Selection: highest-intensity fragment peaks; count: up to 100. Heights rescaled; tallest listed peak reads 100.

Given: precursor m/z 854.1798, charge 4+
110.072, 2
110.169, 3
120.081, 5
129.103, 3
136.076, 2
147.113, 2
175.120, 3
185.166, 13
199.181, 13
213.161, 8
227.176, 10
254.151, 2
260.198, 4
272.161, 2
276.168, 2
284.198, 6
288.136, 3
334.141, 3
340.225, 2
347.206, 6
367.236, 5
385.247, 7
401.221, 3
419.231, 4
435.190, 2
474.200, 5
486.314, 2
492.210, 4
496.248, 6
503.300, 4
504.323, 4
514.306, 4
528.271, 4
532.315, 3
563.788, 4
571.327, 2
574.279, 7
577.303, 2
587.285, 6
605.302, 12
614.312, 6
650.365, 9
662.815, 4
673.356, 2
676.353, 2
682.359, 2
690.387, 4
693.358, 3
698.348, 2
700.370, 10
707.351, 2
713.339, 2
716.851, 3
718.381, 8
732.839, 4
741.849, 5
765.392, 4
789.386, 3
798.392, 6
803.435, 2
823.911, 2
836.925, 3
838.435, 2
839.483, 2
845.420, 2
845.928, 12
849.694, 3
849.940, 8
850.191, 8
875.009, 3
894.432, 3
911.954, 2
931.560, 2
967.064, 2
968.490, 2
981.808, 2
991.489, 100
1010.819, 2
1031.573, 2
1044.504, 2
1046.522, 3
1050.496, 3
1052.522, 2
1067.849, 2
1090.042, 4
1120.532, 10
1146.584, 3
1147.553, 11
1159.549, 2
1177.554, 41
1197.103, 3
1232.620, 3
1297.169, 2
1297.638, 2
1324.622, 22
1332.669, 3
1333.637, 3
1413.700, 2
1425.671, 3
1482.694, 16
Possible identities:
* IVATSYDAEATLNELM(ox)GTGKPHYTAFISGPSR (highly likely)
Elemental formula: C150H233N39O50S
Calculated mass: 3412.6609 Da
Precursor mass error: +8.5 ppm
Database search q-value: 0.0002
Precursor neutral mass: 3412.690 Da
Assignments: 185.166 = a2; 213.161 = b2; 385.247 = b4; 284.198 = b3; 367.236 = b4-H2O; 120.081 = F immonium; 1090.042 = b21 2+; 1232.620 = y23 2+; 1332.669 = y12; 1197.103 = y22 2+; 175.120 = y1; 1146.584 = y21 2+; 110.072 = H immonium; 911.954 = y17 2+; 838.435 = y16 2+; 1067.849 = y30 3+; 136.076 = Y immonium; 968.490 = y18 2+
Likely interfering peptide: ILGTFGEPEDFGVATR [z=2] - 227.176 = b2; 276.168 = y2; 347.206 = y3; 503.300 = y5; 532.315 = b5; 650.365 = y6; 718.381 = b7; 765.392 = y7; 894.432 = y8; 991.489 = y9; 1120.532 = y10; 1177.554 = y11; 1324.622 = y12; 1425.671 = y13; 1482.694 = y14

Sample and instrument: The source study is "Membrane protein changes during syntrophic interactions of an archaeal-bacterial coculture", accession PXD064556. The study covers Nitratidesulfovibrio vulgaris str. Hildenborough and Methanococcus maripaludis S2. Sample conditions: material: whole cells; medium: CCMA medium, anaerobic, 37 °C; time: stationary phase. Protease used: trypsin. Instrument: Orbitrap Exploris 480, HCD.